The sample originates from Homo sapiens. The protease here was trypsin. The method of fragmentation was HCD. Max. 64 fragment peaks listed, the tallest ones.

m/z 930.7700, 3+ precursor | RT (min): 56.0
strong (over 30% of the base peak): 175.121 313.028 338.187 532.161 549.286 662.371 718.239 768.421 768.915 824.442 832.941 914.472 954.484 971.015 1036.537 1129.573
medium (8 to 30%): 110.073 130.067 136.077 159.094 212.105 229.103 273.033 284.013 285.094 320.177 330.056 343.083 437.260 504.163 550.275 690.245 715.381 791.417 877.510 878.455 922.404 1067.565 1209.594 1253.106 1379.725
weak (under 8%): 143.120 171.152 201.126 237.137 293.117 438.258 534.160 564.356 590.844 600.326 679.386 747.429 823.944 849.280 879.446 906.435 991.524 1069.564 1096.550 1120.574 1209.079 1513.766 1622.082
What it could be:
  VESGC(+57.02)WMLYERPNYQGQQYLLR: 90%
Elemental formula: C124H184N34O36S2 | Calculated mass: 2789.3054 Da | Mass error: -6.2 ppm | Measured neutral mass: 2789.288 Da | Residues whose order the peaks leave open: V1-G4, P12-Q18, Y19-L21
Peak assignments:
* 136.077 = immonium Y
* 159.094 = immonium W
* 175.121 = y1
* 201.126 = a2
* 564.356 = y4
* 768.421 = y12++
* 832.941 = y13++
* 914.472 = y14++
* 971.015 = y15++
* 1036.537 = y16++
* 1120.574 = y17-H2O++
* 1129.573 = y17++
* 1209.594 = y18++
* 1379.725 = y11